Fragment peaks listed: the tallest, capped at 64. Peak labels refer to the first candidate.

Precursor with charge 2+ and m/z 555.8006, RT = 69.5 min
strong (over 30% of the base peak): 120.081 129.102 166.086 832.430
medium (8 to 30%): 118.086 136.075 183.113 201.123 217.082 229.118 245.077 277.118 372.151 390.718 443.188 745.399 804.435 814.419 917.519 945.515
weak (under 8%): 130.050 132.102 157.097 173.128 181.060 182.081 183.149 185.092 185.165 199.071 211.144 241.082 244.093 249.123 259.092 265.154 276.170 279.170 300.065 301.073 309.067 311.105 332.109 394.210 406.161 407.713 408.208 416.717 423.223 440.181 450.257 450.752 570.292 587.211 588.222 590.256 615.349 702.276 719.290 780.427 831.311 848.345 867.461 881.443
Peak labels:
m/z 166.086: y(1)
m/z 279.170: y(2)
m/z 745.399: b(6)
m/z 832.430: b(7)
m/z 416.717: b(7)++
m/z 945.515: b(8)
m/z 814.419: b(7)-H2O
m/z 407.713: b(7)-H2O++
m/z 408.208: b(7)-NH3++
m/z 185.165: a(2)
m/z 804.435: a(7)
m/z 917.519: a(8)
m/z 173.128: internal-SI-CO
m/z 183.113: internal-SI-H2O
m/z 201.123: internal-SI
m/z 120.081: immonium F
Call: LVRDFNSIF (85%) / something unlisted (15%)
Elemental formula: C52H79N13O14 | Share of listed intensity explained: 50% | Protein's organism: Homo sapiens | Stretches of unproven order: L1-N6

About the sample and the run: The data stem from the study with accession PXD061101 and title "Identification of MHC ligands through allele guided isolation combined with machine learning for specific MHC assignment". This one is from Homo sapiens. Recorded for this sample: strain: LP-1; material: cell line MHC class I immunopeptides; extract: sequential acetonitrile elution (mix). The workflow contained no protease digestion step. Setup: Q Exactive, HCD.